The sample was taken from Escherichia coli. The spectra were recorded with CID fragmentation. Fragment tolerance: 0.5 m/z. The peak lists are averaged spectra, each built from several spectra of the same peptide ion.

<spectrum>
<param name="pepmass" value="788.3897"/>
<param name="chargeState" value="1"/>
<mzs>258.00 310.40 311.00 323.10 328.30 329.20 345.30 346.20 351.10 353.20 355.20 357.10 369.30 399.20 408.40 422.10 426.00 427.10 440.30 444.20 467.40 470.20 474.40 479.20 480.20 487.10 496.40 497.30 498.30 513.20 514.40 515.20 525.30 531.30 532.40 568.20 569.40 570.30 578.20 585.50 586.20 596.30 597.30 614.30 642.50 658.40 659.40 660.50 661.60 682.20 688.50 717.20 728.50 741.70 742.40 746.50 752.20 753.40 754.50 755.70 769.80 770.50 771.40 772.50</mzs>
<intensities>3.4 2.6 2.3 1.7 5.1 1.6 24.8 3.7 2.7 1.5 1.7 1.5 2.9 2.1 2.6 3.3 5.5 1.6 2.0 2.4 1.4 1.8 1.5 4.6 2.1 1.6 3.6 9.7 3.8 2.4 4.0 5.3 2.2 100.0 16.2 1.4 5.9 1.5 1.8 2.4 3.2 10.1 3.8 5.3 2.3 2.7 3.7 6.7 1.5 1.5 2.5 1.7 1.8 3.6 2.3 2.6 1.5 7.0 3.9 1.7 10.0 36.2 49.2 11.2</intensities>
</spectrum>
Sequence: AGEGEAVR, near certain
Mods: none
Formula: C31H53N11O13
Intensity explained: 60%
Residues the ladder does not order: A1-E3, G4-E5, A6-R8
Peak identities:
ion	m/z
y3	345.30
b6-H2O	497.30
b6-H2O 13C	498.30
y5	531.30
y5 13C	532.40
b7-H2O	596.30
b7-H2O 13C	597.30
prec-H2O	770.50
prec-NH3	771.40